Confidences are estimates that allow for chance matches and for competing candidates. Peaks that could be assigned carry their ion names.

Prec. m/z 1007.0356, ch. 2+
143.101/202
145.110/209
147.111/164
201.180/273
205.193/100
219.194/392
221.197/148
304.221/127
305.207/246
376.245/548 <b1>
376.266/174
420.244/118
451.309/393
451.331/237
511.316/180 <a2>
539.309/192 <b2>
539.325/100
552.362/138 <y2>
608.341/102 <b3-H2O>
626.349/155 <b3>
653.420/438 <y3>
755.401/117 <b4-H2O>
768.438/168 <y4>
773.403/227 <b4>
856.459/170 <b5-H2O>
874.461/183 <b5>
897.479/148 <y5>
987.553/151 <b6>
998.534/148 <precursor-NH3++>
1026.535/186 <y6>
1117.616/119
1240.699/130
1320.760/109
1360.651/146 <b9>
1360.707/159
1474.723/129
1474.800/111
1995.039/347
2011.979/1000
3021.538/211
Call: (+304.21)-AYSFTLEEDTTK(+304.21) (confidence 0.99)
Monoisotopic mass: 2012.0564 Da
Matched intensity: 40%
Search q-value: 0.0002
Source protein: E1 ubiquitin-activating enzyme (Ahy_A07g032472, A0A445C6Y4)
Location: 403-414
Protein's organism: Arachis hypogaea

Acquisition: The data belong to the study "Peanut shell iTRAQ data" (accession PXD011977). The sample under study is from Arachis hypogaea. The sample: run type: fraction series; material: shell; extract: high-pH reversed-phase peptide fraction; itraq channels: mixed treatment conditions. Protease: trypsin. Measured on TripleTOF 5600.